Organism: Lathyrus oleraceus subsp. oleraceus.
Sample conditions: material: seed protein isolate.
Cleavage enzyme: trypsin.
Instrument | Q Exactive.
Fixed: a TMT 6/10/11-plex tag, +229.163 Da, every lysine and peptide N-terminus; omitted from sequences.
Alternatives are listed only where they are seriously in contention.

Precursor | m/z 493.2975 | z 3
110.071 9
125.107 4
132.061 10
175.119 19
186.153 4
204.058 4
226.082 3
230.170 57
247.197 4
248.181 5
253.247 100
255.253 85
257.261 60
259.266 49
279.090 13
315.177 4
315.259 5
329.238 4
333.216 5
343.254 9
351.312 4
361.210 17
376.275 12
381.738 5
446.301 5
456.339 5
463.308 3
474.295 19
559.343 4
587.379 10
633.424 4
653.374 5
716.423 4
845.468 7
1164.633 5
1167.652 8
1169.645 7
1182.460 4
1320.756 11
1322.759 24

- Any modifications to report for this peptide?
  No, none to report.

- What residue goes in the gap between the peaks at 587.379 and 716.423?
  For a gap of 129.044, the match is glutamate (E), with residue mass 129.043.

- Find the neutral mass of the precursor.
  Subtract 1.00728 from the m/z and multiply the result by 3: 1476.871 Da.

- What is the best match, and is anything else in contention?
  MIIEETKR, very high, 99%

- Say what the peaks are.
  230.170 = tag ion | 474.295 = b2 | 175.119 = y1 | 361.210 = b1 | 587.379 = b3 | 845.468 = b5 | 381.738 = y4²⁺ | 446.301 = a2 | 333.216 = a1 | 559.343 = y7²⁺ | 716.423 = b4 | 633.424 = y3

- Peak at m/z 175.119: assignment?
  m/z 175.119 = y1; the last residue (R), charge 1+.